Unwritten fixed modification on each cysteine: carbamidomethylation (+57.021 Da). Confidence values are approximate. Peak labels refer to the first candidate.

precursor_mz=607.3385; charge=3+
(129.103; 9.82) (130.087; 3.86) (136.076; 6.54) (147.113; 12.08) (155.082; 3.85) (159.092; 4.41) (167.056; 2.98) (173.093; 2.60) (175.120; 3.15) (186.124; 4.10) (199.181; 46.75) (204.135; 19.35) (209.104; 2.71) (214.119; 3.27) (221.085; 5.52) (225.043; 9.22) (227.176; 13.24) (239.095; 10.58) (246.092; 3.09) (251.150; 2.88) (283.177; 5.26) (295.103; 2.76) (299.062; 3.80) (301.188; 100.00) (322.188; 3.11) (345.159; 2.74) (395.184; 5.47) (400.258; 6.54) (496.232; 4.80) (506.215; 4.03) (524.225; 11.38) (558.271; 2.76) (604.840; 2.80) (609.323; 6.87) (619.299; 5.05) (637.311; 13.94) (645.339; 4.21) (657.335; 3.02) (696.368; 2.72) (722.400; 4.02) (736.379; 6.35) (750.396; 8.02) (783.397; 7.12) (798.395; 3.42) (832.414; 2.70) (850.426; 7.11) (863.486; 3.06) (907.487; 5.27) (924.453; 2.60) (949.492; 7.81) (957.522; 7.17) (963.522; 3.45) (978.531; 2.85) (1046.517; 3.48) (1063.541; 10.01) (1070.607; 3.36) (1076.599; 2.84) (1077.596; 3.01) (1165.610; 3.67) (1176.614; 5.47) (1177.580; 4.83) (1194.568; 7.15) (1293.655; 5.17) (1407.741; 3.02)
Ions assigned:
129.103 → y(1)-18
130.087 → y(1)-17
147.113 → y(1)
155.082 → internal-PG
159.092 → Imm-W
186.124 → y(2)-18
199.181 → a(2)
204.135 → y(2)
209.104 → internal-AH
214.119 → internal-VN
227.176 → b(2)
246.092 → internal-NM
251.150 → internal-HI
283.177 → y(3)-18
301.188 → y(3)
322.188 → internal-AHI
345.159 → internal-VNM
395.184 → internal-WAH
400.258 → y(4)
524.225 → internal-EWAH
645.339 → y(6)
722.400 → a(6)
750.396 → b(6)
863.486 → b(7)
957.522 → y(9)
1070.607 → y(10)
1076.599 → b(9)
1077.596 → b(9) isotope
Likeliest peptide: IIEWAHIVNVNMVPGK
Match confidence: 90%
Other candidates: none
Calculated monoisotopic mass: 1818.9815 Da; Error: +6.7 ppm; Share of listed intensity explained: 62%; Precursor neutral mass: 1818.994 Da; Order not shown by the fragments: E3-H6, V8-N9, N11-M12

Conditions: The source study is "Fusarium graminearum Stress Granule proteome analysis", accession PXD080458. Sample from Fusarium graminearum. Digestion enzyme: trypsin. Which instrument? Q Exactive.